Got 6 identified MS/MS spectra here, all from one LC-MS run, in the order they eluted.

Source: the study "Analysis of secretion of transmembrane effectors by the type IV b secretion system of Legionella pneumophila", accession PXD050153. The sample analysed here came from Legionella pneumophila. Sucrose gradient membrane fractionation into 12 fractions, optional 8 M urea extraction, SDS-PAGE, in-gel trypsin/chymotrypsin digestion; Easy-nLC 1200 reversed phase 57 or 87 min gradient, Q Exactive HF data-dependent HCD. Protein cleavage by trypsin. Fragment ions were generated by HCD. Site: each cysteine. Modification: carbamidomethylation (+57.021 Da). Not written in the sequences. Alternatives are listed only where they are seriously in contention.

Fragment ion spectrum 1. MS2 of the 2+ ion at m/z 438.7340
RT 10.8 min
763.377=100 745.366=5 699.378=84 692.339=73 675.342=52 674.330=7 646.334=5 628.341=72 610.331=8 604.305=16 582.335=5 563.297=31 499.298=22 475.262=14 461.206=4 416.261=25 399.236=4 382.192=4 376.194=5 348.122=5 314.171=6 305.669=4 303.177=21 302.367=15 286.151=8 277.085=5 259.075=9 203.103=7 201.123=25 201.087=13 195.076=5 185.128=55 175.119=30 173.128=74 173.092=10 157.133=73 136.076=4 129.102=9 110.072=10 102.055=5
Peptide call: IAEM[Oxidation]IQR
Estimated probability: 99%
Peak labels:
763.377=100(y(6)) 745.366=5(y(6)-18) 699.378=84(y(6)-64) 692.339=73(y(5)) 675.342=52(?) 674.330=7(y(5)-18) 646.334=5(?) 628.341=72(y(5)-64) 610.331=8(?) 604.305=16(?) 582.335=5(?) 563.297=31(y(4)) 499.298=22(y(4)-64) 475.262=14(?) 461.206=4(b(4)) 416.261=25(y(3)) 399.236=4(y(3)-17) 382.192=4(y(6)^2+) 376.194=5(?) 348.122=5(AEM[Oxidation] internal) 314.171=6(b(3)) 305.669=4(?) 303.177=21(y(2)) 302.367=15(?) 286.151=8(y(2)-17) 277.085=5(EM[Oxidation] internal) 259.075=9(EM[Oxidation]-18 internal) 203.103=7(?) 201.123=25(?) 201.087=13(AE internal) 195.076=5(?) 185.128=55(b(2)) 175.119=30(y(1)) 173.128=74(?) 173.092=10(AE-28 internal) 157.133=73(a(2)) 136.076=4(?) 129.102=9(?) 110.072=10(?) 102.055=5(imm E)

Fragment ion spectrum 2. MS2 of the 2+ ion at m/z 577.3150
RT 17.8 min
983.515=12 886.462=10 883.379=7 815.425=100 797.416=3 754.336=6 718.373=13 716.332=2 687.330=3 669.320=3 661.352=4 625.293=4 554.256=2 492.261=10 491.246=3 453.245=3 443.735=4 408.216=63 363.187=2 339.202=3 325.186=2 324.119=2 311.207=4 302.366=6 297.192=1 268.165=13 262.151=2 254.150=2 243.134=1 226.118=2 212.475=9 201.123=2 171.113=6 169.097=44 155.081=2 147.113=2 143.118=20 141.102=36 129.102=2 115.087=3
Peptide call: GLPAPGGIQSEK
Estimated probability: 99%
Peak labels:
983.515=12(y(10)) 886.462=10(y(9)) 883.379=7(?) 815.425=100(y(8)) 797.416=3(y(8)-18) 754.336=6(?) 718.373=13(y(7)) 716.332=2(?) 687.330=3(?) 669.320=3(?) 661.352=4(y(6)) 625.293=4(?) 554.256=2(?) 492.261=10(y(10)^2+) 491.246=3(y(4)) 453.245=3(PGGIQ internal) 443.735=4(y(9)^2+) 408.216=63(y(8)^2+) 363.187=2(y(3)) 339.202=3(b(4)) 325.186=2(PGGI internal) 324.119=2(?) 311.207=4(a(4)) 302.366=6(?) 297.192=1(?) 268.165=13(b(3)) 262.151=2(?) 254.150=2(?) 243.134=1(?) 226.118=2(APG internal) 212.475=9(?) 201.123=2(?) 171.113=6(b(2)) 169.097=44(PA internal) 155.081=2(PG internal) 147.113=2(y(1)) 143.118=20(a(2)) 141.102=36(PA-28 internal) 129.102=2(y(1)-18) 115.087=3(?)

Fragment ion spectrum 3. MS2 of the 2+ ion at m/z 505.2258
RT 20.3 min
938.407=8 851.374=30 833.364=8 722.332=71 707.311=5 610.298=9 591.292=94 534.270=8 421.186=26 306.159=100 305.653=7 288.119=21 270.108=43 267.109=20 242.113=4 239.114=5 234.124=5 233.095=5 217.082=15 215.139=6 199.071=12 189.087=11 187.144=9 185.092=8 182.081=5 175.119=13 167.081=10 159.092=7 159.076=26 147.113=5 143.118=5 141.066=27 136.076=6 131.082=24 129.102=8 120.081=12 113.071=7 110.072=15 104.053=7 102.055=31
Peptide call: ASEMGLDMR
Estimated probability: 99%
Peak labels:
938.407=8(y(8)) 851.374=30(y(7)) 833.364=8(y(7)-18) 722.332=71(y(6)) 707.311=5(?) 610.298=9(?) 591.292=94(y(5)) 534.270=8(y(4)) 421.186=26(y(3)) 306.159=100(y(2)) 305.653=7(?) 288.119=21(b(3)) 270.108=43(b(3)-18) 267.109=20(?) 242.113=4(?) 239.114=5(?) 234.124=5(?) 233.095=5(?) 217.082=15(SE internal) 215.139=6(?) 199.071=12(SE-18 internal) 189.087=11(SE-28 internal) 187.144=9(?) 185.092=8(?) 182.081=5(?) 175.119=13(y(1)) 167.081=10(?) 159.092=7(?) 159.076=26(b(2)) 147.113=5(?) 143.118=5(?) 141.066=27(b(2)-18) 136.076=6(?) 131.082=24(a(2)) 129.102=8(?) 120.081=12(?) 113.071=7(?) 110.072=15(?) 104.053=7(imm M) 102.055=31(imm E)

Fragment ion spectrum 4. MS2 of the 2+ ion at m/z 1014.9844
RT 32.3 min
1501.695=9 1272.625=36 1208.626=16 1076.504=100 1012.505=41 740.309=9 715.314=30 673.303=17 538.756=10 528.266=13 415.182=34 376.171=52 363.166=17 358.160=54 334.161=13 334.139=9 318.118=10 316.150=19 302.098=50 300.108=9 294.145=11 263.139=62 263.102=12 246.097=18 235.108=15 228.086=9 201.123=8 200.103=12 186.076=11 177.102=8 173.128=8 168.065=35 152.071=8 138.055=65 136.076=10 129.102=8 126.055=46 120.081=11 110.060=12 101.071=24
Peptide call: DDALLDNPVPGEEM[Oxidation]TAGIR
Estimated probability: 90%
Peak labels:
1501.695=9(y(14)) 1272.625=36(y(12)) 1208.626=16(y(12)-64) 1076.504=100(y(10)) 1012.505=41(y(10)-64) 740.309=9(b(7)-17) 715.314=30(?) 673.303=17(?) 538.756=10(y(10)^2+) 528.266=13(b(5)) 415.182=34(b(4)) 376.171=52(?) 363.166=17(?) 358.160=54(?) 334.161=13(?) 334.139=9(?) 318.118=10(?) 316.150=19(?) 302.098=50(b(3)) 300.108=9(?) 294.145=11(?) 263.139=62(?) 263.102=12(?) 246.097=18(?) 235.108=15(?) 228.086=9(?) 201.123=8(?) 200.103=12(?) 186.076=11(?) 177.102=8(?) 173.128=8(?) 168.065=35(?) 152.071=8(?) 138.055=65(?) 136.076=10(?) 129.102=8(?) 126.055=46(?) 120.081=11(?) 110.060=12(?) 101.071=24(?)

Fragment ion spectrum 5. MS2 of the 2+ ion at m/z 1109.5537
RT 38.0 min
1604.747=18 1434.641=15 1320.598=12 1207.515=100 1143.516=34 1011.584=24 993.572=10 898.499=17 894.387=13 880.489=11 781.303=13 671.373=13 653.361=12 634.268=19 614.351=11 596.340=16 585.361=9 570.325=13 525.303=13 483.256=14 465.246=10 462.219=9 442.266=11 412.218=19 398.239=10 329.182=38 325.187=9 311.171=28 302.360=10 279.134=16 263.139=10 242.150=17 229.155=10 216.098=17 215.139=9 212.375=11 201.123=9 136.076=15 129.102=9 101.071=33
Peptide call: ISQLTAGLNIPTDLM[Oxidation]GDKEGE
Estimated probability: 99%
Peak labels:
1604.747=18(y(15)) 1434.641=15(y(13)) 1320.598=12(y(12)) 1207.515=100(y(11)) 1143.516=34(y(11)-64) 1011.584=24(b(10)) 993.572=10(b(10)-18) 898.499=17(b(9)) 894.387=13(y(8)) 880.489=11(b(9)-18) 781.303=13(y(7)) 671.373=13(b(7)) 653.361=12(b(7)-18) 634.268=19(y(6)) 614.351=11(b(6)) 596.340=16(b(6)-18) 585.361=9(?) 570.325=13(?) 525.303=13(b(5)-18) 483.256=14(?) 465.246=10(?) 462.219=9(y(4)) 442.266=11(b(4)) 412.218=19(?) 398.239=10(GLNI internal) 329.182=38(b(3)) 325.187=9(NIP internal) 311.171=28(b(3)-18) 302.360=10(?) 279.134=16(?) 263.139=10(?) 242.150=17(QL internal) 229.155=10(?) 216.098=17(SQ internal) 215.139=9(LT internal) 212.375=11(?) 201.123=9(b(2)) 136.076=15(?) 129.102=9(?) 101.071=33(imm Q)

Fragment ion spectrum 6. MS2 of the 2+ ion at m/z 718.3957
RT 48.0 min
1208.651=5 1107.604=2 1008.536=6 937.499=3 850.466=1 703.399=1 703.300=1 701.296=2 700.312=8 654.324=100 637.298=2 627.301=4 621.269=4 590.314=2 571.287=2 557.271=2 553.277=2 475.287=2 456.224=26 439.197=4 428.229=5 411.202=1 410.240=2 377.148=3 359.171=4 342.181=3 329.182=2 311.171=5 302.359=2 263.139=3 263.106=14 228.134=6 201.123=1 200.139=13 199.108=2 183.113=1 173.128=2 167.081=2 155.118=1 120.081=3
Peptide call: NITVASFLDSIQK
Estimated probability: 99%
Peak labels:
1208.651=5(y(11)) 1107.604=2(y(10)) 1008.536=6(y(9)) 937.499=3(y(8)) 850.466=1(y(7)) 703.399=1(y(6)) 703.300=1(?) 701.296=2(?) 700.312=8(?) 654.324=100(?) 637.298=2(?) 627.301=4(?) 621.269=4(?) 590.314=2(y(5)) 571.287=2(?) 557.271=2(?) 553.277=2(?) 475.287=2(y(4)) 456.224=26(?) 439.197=4(?) 428.229=5(?) 411.202=1(?) 410.240=2(b(4)-18) 377.148=3(?) 359.171=4(?) 342.181=3(?) 329.182=2(b(3)) 311.171=5(b(3)-18) 302.359=2(?) 263.139=3(?) 263.106=14(?) 228.134=6(b(2)) 201.123=1(?) 200.139=13(a(2)) 199.108=2(?) 183.113=1(?) 173.128=2(?) 167.081=2(?) 155.118=1(?) 120.081=3(imm F)